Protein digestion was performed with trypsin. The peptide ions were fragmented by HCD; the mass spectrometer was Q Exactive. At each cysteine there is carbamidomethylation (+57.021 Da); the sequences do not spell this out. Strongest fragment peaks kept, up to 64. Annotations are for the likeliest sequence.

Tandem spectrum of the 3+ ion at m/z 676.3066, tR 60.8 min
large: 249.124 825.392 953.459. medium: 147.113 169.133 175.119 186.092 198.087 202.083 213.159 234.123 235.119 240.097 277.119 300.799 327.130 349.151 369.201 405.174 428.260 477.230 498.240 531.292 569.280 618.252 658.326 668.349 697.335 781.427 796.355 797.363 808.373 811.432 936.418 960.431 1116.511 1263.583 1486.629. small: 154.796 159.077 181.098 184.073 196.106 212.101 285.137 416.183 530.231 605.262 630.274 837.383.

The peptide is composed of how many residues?
The peptide is 17 residues long.

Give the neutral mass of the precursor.
2025.898 Da, from (m/z − 1.00728) × 3.

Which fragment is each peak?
{"y1": 175.119, "y3": 369.201, "y4": 498.240, "y5": 569.280, "y6": 697.335, "y7": 825.392, "y8": 953.459, "y8++": 477.230, "y9": 1116.511, "y10": 1263.583, "b2": 277.119, "b3": 405.174, "y7-NH3": 808.373, "y8-NH3": 936.418, "a2": 249.124, "internal-SA": 159.077, "internal-SN-H2O": 184.073, "internal-SN": 202.083, "internal-SNF": 349.151}

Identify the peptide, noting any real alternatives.
FEQSASNFYQQQAEGHR
Assignment confidence: very strong, 99%
Could also be: none found

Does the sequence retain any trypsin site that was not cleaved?
It has none.

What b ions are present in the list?
b2 and b3.

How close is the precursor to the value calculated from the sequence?
A theoretical m/z of 676.3049 puts the error at +2.5 ppm.

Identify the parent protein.
Bridging integrator 2 (Bin2, Q68FR2), residues 43 to 59; it is shared, with other genes numbering 2.